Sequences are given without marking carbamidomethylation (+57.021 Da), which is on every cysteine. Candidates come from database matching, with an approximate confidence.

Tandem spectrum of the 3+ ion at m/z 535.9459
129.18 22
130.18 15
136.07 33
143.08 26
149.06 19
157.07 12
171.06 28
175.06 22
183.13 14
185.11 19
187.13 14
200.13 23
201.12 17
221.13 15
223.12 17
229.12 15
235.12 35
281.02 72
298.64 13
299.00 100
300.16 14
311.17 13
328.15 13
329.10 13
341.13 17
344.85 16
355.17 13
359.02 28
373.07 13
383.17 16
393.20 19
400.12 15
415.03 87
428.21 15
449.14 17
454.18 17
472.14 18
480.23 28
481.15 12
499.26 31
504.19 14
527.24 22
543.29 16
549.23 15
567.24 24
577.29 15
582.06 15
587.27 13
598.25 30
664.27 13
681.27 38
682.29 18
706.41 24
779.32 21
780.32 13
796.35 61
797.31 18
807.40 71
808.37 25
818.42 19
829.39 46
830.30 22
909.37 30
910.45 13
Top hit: AVEAGAVVIDNSSAFR
Probability correct: 0.99
Monoisotopic mass: 1604.8158 Da
Precursor error: +0.0 ppm
Bonds covered: 11 of 15
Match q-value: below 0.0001
Protein match: Aspartate-semialdehyde dehydrogenase (asd, Q118P3)
Species: Trichodesmium erythraeum
Neutral mass: 1604.816 Da
Order not fixed by the main ion series: A1-V2, E3-G5, A14-F15
Assignments: 796.35 y7 | 681.27 y6 | 499.26 b6 | 909.37 y8 | 598.25 b7 | 171.06 b2 | 480.23 y4 | 143.08 a2 | 567.24 y5 | 175.06 y1 | 779.32 y7-NH3 | 393.20 y3 | 682.29 y6 iso1 | 797.31 y7 iso1 | 428.21 b5 | 400.12 a5 | 549.23 y5-H2O | 910.45 y8 iso1 | 780.32 y7-NH3 iso1 | 664.27 y6-NH3 | 157.07 y1-H2O

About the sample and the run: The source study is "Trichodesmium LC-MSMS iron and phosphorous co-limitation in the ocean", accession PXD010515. The sample was sourced from Trichodesmium erythraeum IMS101. Conditions of this sample: strain: IMS101. Digestion of the proteins employed trypsin. Spectrometer: Orbitrap Fusion. The fragment scans are low resolution (about ±0.5 m/z).